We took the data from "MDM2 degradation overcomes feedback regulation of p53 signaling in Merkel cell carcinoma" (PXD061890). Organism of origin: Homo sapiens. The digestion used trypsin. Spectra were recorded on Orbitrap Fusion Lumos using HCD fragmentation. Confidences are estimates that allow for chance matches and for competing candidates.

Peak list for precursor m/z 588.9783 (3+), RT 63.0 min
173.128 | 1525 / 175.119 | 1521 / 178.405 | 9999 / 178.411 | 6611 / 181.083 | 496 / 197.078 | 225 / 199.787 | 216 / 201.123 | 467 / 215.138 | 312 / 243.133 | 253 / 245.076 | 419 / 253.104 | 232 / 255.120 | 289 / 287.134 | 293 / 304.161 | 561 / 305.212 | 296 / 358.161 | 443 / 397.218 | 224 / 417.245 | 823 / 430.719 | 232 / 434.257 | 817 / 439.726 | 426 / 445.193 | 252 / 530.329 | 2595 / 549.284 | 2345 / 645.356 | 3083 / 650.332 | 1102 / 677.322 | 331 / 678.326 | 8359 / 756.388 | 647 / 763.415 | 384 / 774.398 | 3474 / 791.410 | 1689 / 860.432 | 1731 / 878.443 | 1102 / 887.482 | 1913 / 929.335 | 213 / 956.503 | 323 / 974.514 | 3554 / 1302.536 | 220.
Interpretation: [TMTpro]-EDEISLEDLIER
Match probability: 99%
Lower-ranked matches: none close
Share of listed intensity explained: 67% | Bond coverage: 11 of 11 | From protein: Zinc finger CCCH domain-containing protein 15 (ZC3H15, Q8WU90) | Location: 227-238 | Order taken from the database: none
Fragment annotation: 173.13 internal IS-28 | 175.12 y1 | 201.12 internal IS | 215.14 internal EI-28 | 243.13 internal EI | 245.08 internal DE | 287.13 y2-17 | 304.16 y2 | 305.21 whole tag | 358.16 internal DEI | 417.25 y3 | 434.26 b1 | 445.19 internal DEIS | 530.33 y4 | 549.28 b2 | 645.36 y5 | 650.33 a3 | 678.33 b3 | 756.39 y6-18 | 763.42 a4 | 774.40 y6 | 791.41 b4 | 860.43 b5-18 | 878.44 b5 | 887.48 y7 | 956.50 y8-18 | 974.51 y8